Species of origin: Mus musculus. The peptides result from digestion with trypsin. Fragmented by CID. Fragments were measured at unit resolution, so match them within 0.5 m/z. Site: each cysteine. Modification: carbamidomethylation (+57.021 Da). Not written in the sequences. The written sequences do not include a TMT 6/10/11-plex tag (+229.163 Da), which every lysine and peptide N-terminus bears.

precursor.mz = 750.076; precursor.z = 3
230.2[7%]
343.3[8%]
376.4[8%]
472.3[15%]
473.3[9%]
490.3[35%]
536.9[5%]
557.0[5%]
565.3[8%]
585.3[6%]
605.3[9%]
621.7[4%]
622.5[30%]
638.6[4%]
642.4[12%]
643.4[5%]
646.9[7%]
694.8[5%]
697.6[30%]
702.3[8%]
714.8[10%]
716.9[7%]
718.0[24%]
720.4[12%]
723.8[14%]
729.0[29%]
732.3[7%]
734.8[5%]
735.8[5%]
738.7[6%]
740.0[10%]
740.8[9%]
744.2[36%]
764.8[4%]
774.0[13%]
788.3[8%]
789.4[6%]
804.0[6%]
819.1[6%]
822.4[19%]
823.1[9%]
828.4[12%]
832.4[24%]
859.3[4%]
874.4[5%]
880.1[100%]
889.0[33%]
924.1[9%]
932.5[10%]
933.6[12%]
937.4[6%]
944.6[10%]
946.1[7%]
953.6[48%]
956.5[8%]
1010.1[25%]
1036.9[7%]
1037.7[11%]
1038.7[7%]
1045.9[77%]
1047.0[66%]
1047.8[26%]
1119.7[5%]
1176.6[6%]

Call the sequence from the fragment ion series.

The neutral mass of the precursor (m/z 750.076, 3+) is 2247.206 Da.

In the y series, reading runs from the C-terminus and begins at water plus a proton (19.018):
y1 376.4: +357.4 = K(+229.16)
y2 490.3: +113.9 = N
y3 605.3: +115.0 = D
y4 720.4: +115.1 = D
From the last y ion up to MH+: 1527.8 = a gap of unknown composition

b series, read from the N-terminus, starting from a proton (1.007):
b1 343.3: +342.3 = L/I with the terminal +229.16
b2 472.3: +129.0 = E
b3 585.3: +113.0 = L/I
b4 642.4: +57.1 = G
b5 828.4: +186.0 = W
b6 956.5: +128.1 = Q
b7 1119.7: +163.2 = Y
b8 1176.6: +56.9 = G

Given the precursor mass, the b ion at 1176.6 and the y ion at 720.4 break bonds that are 352.2 apart: a gap of unknown composition

What the steps support is LELGWQYG[gap 352.2]DDNK; they leave the rest open. Any L could be I.

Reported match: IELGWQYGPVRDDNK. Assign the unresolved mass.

PVR weighs 352.222, for the gap of 352.2.
Whole peptide: calculated 2247.205 Da, measured 2247.206.

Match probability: 99%
Peak assignments: b1 343.3 | y1 376.4 | b2 472.3 | y2 490.3 | y7²⁺ 536.9 | y8²⁺ 565.3 | b3 585.3 | y3 605.3 | b4 642.4 | b4 M+1 643.4 | y9²⁺ 646.9 | y4 720.4 | parent-H2O³⁺ 744.2 | y11²⁺ 804.0 | b12²⁺ 822.4 | b5 828.4 | y12²⁺ 832.4 | b13²⁺ 880.1 | y13²⁺ 889.0 | y14-H2O²⁺ 944.6 | y14²⁺ 953.6 | b6 956.5 | b7 1119.7 | b8 1176.6